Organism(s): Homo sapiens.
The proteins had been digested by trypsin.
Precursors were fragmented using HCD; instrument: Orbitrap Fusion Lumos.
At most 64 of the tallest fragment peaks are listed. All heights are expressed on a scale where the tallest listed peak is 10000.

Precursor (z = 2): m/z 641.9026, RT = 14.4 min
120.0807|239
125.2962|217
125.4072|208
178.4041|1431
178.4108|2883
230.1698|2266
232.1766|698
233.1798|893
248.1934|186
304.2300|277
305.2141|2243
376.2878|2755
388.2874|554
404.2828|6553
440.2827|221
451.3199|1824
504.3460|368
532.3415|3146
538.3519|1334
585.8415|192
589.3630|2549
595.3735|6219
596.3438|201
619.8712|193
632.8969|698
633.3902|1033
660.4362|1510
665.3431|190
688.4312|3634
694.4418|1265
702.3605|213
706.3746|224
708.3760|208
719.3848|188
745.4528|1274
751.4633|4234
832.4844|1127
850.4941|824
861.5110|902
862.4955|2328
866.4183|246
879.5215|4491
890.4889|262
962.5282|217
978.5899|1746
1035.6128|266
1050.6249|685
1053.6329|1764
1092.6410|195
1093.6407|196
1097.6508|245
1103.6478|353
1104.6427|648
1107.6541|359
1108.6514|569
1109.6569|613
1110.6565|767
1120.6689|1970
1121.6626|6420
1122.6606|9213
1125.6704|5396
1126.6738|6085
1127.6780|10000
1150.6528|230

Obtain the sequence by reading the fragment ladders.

For the precursor at m/z 641.9026 in charge state 2+, the neutral mass is 1281.791 Da.

With water plus a proton (19.018) as the starting point, the y ladder from the C-terminus reads:
y1 451.3199: +432.3021 = K(+304.21)
y2 538.3519: +87.0320 = S
y3 595.3735: +57.0216 = G
y4 694.4418: +99.0683 = V
y5 751.4633: +57.0215 = G
y6 879.5215: +128.0582 = Q
Difference between MH+ and the last y ion: 403.28 = V with the terminal +304.21

b series (read from the N-terminus; start 1.007, a proton):
b1 404.2828: +403.2755 = V with the terminal +304.21
b2 532.3415: +128.0587 = Q
b3 589.3630: +57.0215 = G
b4 688.4312: +99.0682 = V
b5 745.4528: +57.0216 = G
b6 832.4844: +87.0316 = S
Subtract the last b ion from the whole peptide (MH+, less water): 432.30 = K(+304.21)

The peptide that matches is [+304.2071]-VQGVGSK[+304.2071], with a calculated mass of 1281.790 Da.

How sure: almost certain, 99%
Ion assignments:
* 404.2828 = b(1)
* 595.3735 = y(3)
* 879.5215 = y(6)
* 751.4633 = y(5)
* 688.4312 = b(4)
* 532.3415 = b(2)
* 376.2878 = a(1)
* 589.3630 = b(3)
* 862.4955 = y(6)-NH3
* 305.2141 = cleaved tag
* 451.3199 = y(1)
* 660.4362 = a(4)
* 538.3519 = y(2)
* 745.4528 = b(5)
* 694.4418 = y(4)
* 832.4844 = b(6)
* 633.3902 = prec-NH3++
* 861.5110 = y(6)-H2O
* 632.8969 = prec-H2O++
* 504.3460 = a(2)